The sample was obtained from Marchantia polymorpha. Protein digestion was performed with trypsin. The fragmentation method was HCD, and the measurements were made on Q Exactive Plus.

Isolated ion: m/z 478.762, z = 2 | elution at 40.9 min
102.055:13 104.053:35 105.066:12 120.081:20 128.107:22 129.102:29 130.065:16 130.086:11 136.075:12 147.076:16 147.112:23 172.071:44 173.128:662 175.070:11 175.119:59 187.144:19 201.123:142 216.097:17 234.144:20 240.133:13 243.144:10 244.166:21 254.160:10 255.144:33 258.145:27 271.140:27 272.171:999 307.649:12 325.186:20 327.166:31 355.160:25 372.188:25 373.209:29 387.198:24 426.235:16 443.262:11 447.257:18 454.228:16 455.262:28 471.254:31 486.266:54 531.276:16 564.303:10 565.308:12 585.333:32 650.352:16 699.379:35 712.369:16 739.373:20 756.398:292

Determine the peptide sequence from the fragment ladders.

The precursor is at m/z 478.762, its charge is 2+, and its neutral mass is 955.509 Da.

Reading the y ions from the C-terminus, with water plus a proton (19.018) as the start:
y1 175.119: +156.101 = R
y2 272.171: +97.052 = P
y3 387.198: +115.027 = D
y4 486.266: +99.068 = V
y5 585.333: +99.067 = V
y6 699.379: +114.046 = N
y7 756.398: +57.019 = G
The whole peptide (MH+) lies 200.12 above the last y ion, matching possibly L/I + S, or T + V (order not shown)

The b ladder begins at 1.007 (a proton) and is read from the N-terminus:
b2 201.123: +200.116 = possibly L/I + S, or T + V (order not shown)
b3 258.145: +57.022 = G
b4 372.188: +114.043 = N
b5 471.254: +99.066 = V

Sequence with mass gaps: [200.116]GNVVDPR.

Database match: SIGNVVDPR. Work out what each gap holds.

200.116 = SI (calculated 200.116)
Whole peptide: calculated 955.509 Da, measured 955.509.

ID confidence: 99%
Fragment matches: 272.171 [y2] | 173.128 [a2] | 756.398 [y7] | 201.123 [b2] | 175.119 [y1] | 486.266 [y4] | 172.071 [int GN] | 699.379 [y6] | 255.144 [y2-NH3] | 585.333 [y5] | 471.254 [b5] | 258.145 [b3] | 271.140 [int GNV] | 355.160 [b4-NH3] | 372.188 [b4] | 387.198 [y3] | 739.373 [y7-NH3] | 426.235 [y8-H2O(2+)] | 454.228 [b5-NH3] | 240.133 [b3-H2O] | 443.262 [a5] | 254.160 [y2-H2O]